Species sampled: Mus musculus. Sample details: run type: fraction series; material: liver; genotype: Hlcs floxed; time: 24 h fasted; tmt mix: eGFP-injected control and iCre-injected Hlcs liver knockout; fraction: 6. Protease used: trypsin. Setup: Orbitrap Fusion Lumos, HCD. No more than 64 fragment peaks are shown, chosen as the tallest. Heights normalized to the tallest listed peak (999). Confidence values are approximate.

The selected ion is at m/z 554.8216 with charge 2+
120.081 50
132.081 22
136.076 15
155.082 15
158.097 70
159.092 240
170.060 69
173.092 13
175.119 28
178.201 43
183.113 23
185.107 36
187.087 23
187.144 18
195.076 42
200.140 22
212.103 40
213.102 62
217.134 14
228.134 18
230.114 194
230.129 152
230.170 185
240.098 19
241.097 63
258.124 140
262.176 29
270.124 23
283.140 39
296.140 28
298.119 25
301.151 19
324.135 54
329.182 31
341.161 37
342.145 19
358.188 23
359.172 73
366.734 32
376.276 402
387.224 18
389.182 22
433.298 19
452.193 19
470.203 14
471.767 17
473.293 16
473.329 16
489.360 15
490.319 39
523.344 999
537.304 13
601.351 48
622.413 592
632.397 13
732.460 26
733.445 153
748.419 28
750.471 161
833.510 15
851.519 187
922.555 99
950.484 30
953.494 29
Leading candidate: WATQVFK(tmt) (0.99)
Mass error: +0.6 ppm; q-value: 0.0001; Precursor neutral mass: 1107.629 Da
Ion assignments:
120.081 50 immonium F
132.081 22 ?
136.076 15 ?
155.082 15 int(AT-H2O)
158.097 70 ?
159.092 240 immonium W
170.060 69 ?
173.092 13 int(AT)
175.119 28 ?
178.201 43 ?
183.113 23 ?
185.107 36 ?
187.087 23 ?
187.144 18 ?
195.076 42 ?
200.140 22 int(QV-CO)
212.103 40 int(TQ-H2O)
213.102 62 ?
217.134 14 ?
228.134 18 int(QV)
230.114 194 int(TQ)
230.129 152 a2+
230.170 185 cleaved tag
240.098 19 ?
241.097 63 ?
258.124 140 b2+
262.176 29 ?
270.124 23 ?
283.140 39 int(ATQ-H2O)
296.140 28 ?
298.119 25 ?
301.151 19 int(ATQ)
324.135 54 ?
329.182 31 int(TQV)
341.161 37 b3-H2O+
342.145 19 ?
358.188 23 ?
359.172 73 b3+
366.734 32 ?
376.276 402 y1+
387.224 18 ?
389.182 22 ?
433.298 19 ?
452.193 19 ?
470.203 14 b4-NH3+
471.767 17 ?
473.293 16 ?
473.329 16 ?
489.360 15 ?
490.319 39 ?
523.344 999 y2+
537.304 13 ?
601.351 48 ?
622.413 592 y3+
632.397 13 ?
732.460 26 y4-H2O+
733.445 153 y4-NH3+
748.419 28 ?
750.471 161 y4+
833.510 15 y5-H2O+
851.519 187 y5+
922.555 99 y6+
950.484 30 ?
953.494 29 ?